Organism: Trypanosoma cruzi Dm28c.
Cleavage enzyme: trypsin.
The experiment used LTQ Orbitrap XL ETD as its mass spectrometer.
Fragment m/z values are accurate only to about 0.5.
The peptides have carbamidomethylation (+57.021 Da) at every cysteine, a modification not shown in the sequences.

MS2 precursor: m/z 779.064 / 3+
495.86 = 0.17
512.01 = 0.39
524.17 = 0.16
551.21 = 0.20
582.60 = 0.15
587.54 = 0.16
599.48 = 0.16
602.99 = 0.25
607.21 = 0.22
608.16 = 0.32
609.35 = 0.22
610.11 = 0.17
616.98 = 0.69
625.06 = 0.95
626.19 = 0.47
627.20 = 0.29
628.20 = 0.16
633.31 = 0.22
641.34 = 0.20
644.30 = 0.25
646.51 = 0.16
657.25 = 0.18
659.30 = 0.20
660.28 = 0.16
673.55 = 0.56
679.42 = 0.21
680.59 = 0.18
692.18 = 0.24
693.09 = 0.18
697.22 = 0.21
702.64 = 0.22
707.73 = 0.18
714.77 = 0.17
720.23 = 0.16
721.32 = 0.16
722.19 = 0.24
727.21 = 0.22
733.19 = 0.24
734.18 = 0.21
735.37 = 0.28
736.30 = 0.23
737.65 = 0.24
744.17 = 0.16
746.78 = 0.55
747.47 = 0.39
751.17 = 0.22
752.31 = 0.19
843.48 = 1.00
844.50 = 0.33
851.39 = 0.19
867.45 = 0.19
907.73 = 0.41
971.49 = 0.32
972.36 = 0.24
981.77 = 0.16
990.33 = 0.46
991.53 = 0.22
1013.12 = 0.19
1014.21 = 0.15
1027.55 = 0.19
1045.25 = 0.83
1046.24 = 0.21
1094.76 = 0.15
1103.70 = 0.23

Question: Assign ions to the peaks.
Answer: 633.31 (y6); 843.48 (y8); 990.33 (y9); 1103.70 (y10); 907.73 (y16 2+); 971.49 (y17 2+); 1045.25 (y18 2+); 1094.76 (y19 2+); 512.01 (b8 2+); 616.98 (b10 2+); 673.55 (b11 2+); 746.78 (b12 2+ or y7); 844.50 (y8 13C); 991.53 (y9 13C)

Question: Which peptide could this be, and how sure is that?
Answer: M(+15.99)VM(+15.99)QNTERPIIFPLSNPTSK - 99%

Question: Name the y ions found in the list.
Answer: y6, y8, y9, y10, y16, y17, y18 and y19.

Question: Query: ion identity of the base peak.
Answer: The ion y8 gives the peak at m/z 843.48; it corresponds to the last 8 residues (PLSNPTSK), charge 1+.